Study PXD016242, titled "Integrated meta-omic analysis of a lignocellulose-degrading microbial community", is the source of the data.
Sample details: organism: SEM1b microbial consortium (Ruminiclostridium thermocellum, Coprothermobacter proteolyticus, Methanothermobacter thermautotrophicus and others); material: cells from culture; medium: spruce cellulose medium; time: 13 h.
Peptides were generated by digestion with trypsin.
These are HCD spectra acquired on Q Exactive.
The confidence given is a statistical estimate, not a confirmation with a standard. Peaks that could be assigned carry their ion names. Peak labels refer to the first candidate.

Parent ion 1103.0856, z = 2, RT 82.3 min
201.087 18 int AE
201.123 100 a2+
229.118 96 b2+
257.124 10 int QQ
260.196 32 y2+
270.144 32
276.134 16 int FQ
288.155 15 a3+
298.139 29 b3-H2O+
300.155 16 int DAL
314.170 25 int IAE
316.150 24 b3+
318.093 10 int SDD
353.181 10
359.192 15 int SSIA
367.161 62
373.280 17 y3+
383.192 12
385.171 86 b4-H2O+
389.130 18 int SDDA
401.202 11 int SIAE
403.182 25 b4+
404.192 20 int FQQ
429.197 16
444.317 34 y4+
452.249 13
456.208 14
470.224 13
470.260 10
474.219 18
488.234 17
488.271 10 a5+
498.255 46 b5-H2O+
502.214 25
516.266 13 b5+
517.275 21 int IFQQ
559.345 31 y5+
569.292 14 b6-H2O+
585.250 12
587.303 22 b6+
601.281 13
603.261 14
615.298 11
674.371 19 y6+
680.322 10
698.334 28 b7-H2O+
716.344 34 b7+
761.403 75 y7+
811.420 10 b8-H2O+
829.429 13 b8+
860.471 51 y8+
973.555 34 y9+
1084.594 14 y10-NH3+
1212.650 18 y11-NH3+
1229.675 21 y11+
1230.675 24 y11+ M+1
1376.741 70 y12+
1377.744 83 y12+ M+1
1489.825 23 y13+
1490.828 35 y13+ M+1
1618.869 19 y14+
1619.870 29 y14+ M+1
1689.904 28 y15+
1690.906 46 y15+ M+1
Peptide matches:
1) DISSIAEIFQQIVSDDALIK 99%
Molecular formula: C98H161N23O34; Theoretical neutral mass: 2204.1576 Da; Bonds covered: 16 of 19; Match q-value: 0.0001; Taxon: Coprothermobacter proteolyticus; Order not shown by the fragments: D1-I2, I19-K20